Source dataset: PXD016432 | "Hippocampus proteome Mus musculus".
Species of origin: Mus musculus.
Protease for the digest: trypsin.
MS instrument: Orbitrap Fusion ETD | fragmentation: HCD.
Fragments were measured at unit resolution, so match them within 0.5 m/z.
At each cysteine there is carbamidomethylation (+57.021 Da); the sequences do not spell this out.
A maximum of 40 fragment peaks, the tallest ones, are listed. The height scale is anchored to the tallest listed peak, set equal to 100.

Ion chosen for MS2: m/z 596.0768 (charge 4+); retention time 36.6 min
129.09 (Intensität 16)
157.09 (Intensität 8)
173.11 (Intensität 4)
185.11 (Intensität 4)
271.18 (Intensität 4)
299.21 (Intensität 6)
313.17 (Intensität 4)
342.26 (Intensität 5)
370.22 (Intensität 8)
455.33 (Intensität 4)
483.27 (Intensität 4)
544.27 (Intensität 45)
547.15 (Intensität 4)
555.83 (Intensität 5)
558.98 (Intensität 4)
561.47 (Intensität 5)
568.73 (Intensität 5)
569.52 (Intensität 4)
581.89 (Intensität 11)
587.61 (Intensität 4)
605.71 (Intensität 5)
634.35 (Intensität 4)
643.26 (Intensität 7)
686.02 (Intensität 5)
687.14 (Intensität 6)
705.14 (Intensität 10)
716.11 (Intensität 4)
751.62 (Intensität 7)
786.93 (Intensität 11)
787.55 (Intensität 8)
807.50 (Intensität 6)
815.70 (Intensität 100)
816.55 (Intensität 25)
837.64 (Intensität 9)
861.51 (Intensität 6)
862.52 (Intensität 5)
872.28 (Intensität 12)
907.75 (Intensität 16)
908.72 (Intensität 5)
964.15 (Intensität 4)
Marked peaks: 687.14 (y11^2); 815.70 (y13^2 +PC); 544.27 (y13^3); 872.28 (y14^2 +I); 581.89 (y14^3); 907.75 (y15^2 +A); 964.15 (y16^2 +L); 705.14 (y19^3 +GGA); 157.09 (b2 +GV); 455.33 (b6); 129.09 (a2); 299.21 (a4)
Putative peptide: GVLGGALAIPCHVHHLRPPHSR
Conf.: high, 90%
Other contenders: none
Calculated mass: 2380.2811 Da
Mass error: -1.3 ppm
Explained intensity: 58%
Protein: Brevican core protein (Bcan, Q61361)
Protein positions: 46-67
Organism: Mus musculus
Order not shown by the fragments: G1-V2, G4-A6, P10-C11, H12-R22